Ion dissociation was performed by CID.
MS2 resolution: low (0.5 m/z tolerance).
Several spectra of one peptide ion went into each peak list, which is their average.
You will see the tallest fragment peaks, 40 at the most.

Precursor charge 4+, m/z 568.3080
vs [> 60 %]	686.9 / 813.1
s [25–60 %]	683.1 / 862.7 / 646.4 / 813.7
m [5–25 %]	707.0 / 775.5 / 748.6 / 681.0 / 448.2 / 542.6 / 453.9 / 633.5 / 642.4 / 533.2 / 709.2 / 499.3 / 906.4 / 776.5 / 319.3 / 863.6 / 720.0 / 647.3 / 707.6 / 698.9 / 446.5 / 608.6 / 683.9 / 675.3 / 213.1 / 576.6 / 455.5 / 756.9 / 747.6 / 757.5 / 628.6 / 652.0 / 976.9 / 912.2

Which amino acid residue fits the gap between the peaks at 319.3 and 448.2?
The gap equals 128.9 and corresponds to glutamate (E), which has a residue mass of 129.0.

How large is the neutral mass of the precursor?
2269.203 Da, i.e. (m/z − 1.00728) × 4.

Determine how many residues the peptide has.
20 residues.

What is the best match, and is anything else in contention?
#1 IVYADHLKPEVVMEVVEATK (confidence 99%)

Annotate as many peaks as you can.
y18^3 686.9 | b14^2 813.1 | b12^2 683.1 | b15^2 862.7 | y6 646.4 | y7 775.5 | b13^2 748.6 | y4 448.2 | b14^3 542.6 | y8^2 453.9 | b11^2 633.5 | b13^3 499.3 | y8 906.4 | y7+i 776.5 | y3 319.3 | y19^3 720.0 | y6+i 647.3 | b2 213.1 | y7-H2O 757.5 | b17^2 976.9 | b16^2 912.2